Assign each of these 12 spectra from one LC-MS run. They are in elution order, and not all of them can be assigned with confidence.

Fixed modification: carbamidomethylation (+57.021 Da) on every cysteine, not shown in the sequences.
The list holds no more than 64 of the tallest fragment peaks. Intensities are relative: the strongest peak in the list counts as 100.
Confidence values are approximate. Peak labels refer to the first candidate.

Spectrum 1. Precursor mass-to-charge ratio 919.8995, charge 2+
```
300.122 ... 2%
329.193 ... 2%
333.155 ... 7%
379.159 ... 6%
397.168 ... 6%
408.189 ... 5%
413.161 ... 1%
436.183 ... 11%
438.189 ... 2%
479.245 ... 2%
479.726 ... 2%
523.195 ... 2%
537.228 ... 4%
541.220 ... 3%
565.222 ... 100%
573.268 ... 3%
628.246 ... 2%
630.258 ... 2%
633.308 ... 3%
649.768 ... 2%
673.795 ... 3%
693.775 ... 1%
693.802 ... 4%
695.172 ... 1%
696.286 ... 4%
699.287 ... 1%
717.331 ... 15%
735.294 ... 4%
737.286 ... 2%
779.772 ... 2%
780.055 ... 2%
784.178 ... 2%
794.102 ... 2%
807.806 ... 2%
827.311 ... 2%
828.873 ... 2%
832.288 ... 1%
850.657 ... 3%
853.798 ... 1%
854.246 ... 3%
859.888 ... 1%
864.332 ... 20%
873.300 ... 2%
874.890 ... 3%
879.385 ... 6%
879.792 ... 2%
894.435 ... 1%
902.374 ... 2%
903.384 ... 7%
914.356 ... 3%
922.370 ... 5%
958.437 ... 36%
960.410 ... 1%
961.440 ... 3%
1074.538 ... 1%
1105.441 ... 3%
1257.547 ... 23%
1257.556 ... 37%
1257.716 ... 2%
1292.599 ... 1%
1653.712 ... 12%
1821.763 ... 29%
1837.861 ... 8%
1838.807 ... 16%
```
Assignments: -
Match: no reliable match

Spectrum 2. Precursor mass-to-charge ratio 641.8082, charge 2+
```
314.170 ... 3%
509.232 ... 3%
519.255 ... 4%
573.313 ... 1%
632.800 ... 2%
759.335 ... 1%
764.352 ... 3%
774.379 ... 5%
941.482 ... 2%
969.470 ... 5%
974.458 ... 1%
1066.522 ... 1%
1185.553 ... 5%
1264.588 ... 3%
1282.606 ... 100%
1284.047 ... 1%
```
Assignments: -
Match: unassigned

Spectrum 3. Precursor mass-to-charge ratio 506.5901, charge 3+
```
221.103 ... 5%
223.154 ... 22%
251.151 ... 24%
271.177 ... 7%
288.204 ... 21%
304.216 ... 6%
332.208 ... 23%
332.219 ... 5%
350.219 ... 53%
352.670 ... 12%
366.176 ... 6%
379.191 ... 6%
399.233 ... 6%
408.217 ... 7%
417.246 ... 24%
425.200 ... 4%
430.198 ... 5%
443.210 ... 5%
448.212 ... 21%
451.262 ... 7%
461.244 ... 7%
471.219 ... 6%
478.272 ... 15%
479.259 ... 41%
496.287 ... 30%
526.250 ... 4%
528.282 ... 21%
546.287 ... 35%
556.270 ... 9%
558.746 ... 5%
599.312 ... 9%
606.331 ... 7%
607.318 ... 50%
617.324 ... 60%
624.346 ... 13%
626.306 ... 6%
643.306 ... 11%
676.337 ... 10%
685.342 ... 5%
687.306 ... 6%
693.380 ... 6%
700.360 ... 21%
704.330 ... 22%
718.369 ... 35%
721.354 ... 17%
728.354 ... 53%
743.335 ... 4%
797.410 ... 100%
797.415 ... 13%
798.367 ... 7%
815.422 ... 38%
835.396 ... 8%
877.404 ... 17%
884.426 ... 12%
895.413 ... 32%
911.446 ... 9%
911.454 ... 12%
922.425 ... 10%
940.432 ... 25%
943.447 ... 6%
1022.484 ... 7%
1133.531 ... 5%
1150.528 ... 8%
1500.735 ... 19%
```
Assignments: -
Match: none found

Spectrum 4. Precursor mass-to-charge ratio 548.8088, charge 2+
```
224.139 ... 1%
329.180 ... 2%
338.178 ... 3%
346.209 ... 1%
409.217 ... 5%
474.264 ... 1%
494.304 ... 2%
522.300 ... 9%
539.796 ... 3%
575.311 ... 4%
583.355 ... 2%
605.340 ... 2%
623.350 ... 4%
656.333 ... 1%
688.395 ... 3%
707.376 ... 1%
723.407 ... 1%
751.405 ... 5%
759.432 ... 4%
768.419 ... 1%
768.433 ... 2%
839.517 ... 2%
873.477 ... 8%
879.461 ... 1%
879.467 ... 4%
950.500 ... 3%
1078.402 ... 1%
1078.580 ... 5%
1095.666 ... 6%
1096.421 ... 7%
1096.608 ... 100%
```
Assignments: {"y5": 575.31, "y6": 688.40, "y7": 759.43, "b3": 338.18, "b4": 409.22, "b5": 522.30, "a5": 494.30, "prec-18(2+)": 539.80, "prec": 1096.61}
Match: LHSALSLAER
Probability: 0.60

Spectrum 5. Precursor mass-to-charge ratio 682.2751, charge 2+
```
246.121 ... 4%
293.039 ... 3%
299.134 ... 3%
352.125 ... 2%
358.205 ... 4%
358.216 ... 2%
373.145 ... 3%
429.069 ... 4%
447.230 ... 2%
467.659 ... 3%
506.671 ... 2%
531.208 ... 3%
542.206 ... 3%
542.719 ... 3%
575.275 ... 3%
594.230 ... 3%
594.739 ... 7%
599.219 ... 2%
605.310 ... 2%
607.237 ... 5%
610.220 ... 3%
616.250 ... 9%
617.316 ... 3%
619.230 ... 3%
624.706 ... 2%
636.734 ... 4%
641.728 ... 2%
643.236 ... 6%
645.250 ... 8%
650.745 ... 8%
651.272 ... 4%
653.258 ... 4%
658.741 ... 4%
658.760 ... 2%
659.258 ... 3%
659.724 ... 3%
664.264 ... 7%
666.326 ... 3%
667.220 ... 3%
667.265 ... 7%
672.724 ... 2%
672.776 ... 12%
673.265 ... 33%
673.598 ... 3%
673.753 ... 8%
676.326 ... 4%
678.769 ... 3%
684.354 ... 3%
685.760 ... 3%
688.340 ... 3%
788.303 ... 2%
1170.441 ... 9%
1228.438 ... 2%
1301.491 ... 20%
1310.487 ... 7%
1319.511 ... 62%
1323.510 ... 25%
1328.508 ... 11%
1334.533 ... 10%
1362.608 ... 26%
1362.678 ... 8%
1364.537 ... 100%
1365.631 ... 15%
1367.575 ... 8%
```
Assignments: -
Match: no peptide assigned

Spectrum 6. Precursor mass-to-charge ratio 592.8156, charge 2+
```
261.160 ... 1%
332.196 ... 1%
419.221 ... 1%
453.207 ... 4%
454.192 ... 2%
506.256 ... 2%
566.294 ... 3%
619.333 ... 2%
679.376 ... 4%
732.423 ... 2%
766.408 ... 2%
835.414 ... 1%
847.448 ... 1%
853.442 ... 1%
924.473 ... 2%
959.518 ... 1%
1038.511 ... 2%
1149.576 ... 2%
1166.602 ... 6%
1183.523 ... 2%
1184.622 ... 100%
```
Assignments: -
Match: not identified

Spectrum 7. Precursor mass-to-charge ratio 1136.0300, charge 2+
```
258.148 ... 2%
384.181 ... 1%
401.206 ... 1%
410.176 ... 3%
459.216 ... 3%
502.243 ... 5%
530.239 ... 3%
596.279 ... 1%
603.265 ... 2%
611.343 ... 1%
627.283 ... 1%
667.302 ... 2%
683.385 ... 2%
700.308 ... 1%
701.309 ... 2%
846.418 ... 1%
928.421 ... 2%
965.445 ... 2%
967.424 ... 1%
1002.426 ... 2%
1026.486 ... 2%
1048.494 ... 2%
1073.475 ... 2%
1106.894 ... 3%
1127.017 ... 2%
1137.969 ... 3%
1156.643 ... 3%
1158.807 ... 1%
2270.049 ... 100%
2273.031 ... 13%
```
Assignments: -
Match: no reliable match

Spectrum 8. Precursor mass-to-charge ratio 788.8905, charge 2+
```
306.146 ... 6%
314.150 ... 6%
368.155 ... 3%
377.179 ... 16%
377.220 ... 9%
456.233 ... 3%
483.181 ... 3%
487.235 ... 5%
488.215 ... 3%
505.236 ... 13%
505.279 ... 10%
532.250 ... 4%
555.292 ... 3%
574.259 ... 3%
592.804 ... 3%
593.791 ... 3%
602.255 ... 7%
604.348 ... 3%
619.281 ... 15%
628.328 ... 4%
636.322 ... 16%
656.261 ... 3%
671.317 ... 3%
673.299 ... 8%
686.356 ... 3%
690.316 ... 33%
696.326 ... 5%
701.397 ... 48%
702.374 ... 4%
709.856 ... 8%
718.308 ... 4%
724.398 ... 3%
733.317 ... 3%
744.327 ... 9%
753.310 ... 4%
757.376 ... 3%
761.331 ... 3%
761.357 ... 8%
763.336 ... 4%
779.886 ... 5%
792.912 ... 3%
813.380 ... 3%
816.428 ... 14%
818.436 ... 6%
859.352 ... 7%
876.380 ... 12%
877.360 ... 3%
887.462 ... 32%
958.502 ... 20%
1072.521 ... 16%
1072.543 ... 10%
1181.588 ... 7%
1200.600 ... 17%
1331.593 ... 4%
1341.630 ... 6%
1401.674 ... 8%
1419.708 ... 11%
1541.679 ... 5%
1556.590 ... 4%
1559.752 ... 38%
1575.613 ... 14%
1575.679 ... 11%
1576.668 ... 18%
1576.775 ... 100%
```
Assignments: -
Match: no confident match

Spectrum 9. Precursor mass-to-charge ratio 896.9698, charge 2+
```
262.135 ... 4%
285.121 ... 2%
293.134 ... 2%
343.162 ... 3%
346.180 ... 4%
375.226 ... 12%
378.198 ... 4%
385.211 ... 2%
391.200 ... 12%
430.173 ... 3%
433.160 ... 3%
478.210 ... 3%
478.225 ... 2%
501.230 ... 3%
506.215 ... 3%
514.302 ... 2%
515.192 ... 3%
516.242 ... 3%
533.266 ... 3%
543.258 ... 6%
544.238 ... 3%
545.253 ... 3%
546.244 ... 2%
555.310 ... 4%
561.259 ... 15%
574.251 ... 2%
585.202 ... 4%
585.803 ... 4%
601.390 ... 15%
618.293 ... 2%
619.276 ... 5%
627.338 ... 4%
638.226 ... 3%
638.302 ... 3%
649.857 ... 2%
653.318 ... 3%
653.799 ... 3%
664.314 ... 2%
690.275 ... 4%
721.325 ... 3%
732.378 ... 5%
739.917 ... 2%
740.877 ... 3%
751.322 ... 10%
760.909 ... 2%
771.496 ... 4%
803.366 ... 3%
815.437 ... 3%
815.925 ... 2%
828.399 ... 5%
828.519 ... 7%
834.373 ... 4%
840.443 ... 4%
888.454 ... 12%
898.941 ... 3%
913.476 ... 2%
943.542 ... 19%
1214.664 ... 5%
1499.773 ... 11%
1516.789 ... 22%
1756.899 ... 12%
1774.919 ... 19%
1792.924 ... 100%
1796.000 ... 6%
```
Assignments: -
Match: unassigned

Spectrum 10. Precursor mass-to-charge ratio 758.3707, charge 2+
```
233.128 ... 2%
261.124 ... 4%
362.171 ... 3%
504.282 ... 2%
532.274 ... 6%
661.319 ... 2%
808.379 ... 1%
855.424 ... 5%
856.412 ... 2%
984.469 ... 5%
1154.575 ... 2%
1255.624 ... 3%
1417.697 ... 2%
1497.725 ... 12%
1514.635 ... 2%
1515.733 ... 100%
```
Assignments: {"y10": 1154.58, "y11": 1255.62, "b2": 261.12, "b3": 362.17, "a2": 233.13, "prec": 1515.73}
Match: M[Oxidation]LTMYSSMAVLPR
Probability: 0.45

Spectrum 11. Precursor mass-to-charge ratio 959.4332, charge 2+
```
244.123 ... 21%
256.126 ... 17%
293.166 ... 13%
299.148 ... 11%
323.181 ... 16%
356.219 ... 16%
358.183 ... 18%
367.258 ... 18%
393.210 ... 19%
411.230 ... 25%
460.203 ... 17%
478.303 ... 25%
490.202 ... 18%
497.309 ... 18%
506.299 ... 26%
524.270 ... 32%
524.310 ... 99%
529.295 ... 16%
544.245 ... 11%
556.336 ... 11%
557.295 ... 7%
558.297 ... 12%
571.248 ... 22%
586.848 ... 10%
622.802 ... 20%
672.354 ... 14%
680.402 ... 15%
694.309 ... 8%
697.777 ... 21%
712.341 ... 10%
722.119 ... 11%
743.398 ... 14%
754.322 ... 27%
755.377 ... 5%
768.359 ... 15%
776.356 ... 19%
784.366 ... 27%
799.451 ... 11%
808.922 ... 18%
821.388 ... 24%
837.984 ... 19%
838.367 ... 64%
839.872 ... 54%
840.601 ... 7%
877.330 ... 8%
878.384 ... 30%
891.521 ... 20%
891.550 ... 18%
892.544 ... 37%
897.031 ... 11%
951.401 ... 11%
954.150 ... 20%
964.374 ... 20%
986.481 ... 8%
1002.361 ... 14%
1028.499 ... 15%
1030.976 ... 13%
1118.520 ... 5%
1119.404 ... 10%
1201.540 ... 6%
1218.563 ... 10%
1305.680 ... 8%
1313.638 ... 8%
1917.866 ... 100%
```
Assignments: {"y6": 877.33, "y7": 964.37, "y11(2+)": 697.78, "y12(2+)": 754.32, "y14(2+)": 838.37, "b4": 411.23, "b5": 524.31, "b4-18": 393.21, "b5-18": 506.30, "prec": 1917.87}
Match: ELPALPFDASYYCDEK
Probability: 0.55

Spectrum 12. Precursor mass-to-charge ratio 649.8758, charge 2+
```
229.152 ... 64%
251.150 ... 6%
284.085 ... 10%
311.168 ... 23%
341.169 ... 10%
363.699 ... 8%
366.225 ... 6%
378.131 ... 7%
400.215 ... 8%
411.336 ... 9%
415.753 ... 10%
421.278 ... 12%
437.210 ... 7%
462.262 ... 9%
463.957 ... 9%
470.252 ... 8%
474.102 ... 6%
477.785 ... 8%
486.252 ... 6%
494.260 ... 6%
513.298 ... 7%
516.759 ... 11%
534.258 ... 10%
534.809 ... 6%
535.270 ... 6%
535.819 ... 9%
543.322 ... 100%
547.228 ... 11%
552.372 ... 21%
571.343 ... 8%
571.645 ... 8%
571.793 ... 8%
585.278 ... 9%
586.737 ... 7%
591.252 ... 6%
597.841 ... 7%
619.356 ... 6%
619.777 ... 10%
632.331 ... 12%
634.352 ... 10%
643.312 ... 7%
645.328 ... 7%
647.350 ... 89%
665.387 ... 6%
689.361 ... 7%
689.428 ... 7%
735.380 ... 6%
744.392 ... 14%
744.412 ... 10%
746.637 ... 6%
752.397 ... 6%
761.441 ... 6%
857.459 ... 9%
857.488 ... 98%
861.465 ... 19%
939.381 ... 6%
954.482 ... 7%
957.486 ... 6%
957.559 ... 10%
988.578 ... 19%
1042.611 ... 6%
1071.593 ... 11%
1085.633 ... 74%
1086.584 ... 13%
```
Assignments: -
Match: no reliable match

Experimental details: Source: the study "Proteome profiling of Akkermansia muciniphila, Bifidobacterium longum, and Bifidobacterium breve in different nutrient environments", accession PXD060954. The sample is from Akkermansia muciniphila ATCC BAA-835. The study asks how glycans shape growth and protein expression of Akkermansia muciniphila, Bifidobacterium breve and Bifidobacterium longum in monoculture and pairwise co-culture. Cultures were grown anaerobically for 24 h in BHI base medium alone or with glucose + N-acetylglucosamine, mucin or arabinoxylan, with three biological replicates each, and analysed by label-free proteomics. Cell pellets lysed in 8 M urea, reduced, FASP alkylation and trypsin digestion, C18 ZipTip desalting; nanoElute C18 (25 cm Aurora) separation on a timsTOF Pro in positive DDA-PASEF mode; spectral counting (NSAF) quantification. Conditions of this sample: strain: ATCC BAA-835; treatment: monoculture; medium: BHI base medium; material: cell pellet; time: 24 h. Enzymatic digestion was performed using trypsin. The data come from timsTOF Pro.